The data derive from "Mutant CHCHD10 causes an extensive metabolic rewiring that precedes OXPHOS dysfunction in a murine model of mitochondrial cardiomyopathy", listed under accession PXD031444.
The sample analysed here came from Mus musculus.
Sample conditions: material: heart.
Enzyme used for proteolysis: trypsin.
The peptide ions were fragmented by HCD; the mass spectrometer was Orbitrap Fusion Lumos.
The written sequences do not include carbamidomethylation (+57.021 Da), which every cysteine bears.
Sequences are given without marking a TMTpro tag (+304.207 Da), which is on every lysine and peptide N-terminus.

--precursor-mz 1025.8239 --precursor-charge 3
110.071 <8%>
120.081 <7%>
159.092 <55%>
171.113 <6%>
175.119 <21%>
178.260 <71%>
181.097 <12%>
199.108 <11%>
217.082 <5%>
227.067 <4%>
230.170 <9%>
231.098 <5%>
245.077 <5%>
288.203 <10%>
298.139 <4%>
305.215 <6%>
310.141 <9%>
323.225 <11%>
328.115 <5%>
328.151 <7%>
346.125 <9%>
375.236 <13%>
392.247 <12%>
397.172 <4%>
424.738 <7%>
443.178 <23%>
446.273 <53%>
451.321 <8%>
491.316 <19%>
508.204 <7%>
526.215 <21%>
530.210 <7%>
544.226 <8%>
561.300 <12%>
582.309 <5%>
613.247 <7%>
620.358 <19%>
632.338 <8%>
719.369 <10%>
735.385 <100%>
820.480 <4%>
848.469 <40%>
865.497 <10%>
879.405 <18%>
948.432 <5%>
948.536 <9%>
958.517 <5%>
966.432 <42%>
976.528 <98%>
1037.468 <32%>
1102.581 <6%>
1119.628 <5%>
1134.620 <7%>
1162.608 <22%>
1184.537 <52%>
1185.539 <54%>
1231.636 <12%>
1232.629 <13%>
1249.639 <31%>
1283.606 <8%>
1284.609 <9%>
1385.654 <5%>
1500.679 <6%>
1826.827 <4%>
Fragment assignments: 175.119 is y1, 288.203 is y2, 375.236 is y3, 446.273 is y4, 561.300 is y5, 632.338 is y6, 719.369 is y7, 879.405 is y8, 966.432 is y9, 1037.468 is y10, 1184.537 is y11, 1283.606 is y12, 1826.827 is y17, 392.247 is b1, 491.316 is b2, 620.358 is b3, 735.385 is b4, 848.469 is b5, 976.528 is b6, 1162.608 is b7, 1249.639 is b8, 958.517 is b6-H2O, 1231.636 is b8-H2O, 820.480 is a5, 948.536 is a6, 1134.620 is a7, 171.113 is int(PT-CO), 181.097 is int(PT-H2O), 199.108 is int(PT), 217.082 is int(DT), 227.067 is int(ED-H2O), 231.098 is int(TE), 245.077 is int(ED), 310.141 is int(PTE-H2O), 328.115 is int(TED-H2O), 328.151 is int(PTE), 346.125 is int(TED), 443.178 is int(PTED), 544.226 is int(PTEDT), 120.081 is F immonium, 159.092 is W immonium, 305.215 is intact tag, 1185.539 is y11 M+1, 1284.609 is y12 M+1
Interpretation: SVEDLQWSPTEDTVFASCSADASIR [99%]
Calculated monoisotopic mass: 3074.4464 Da
Precursor mass error: +1.1 ppm
Share of listed intensity explained: 80%
Backbone bonds with an ion: 20 of 24
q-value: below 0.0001
Organism: Mus musculus
Observed mass: 3074.450 Da
Order not shown by the fragments: P9-T13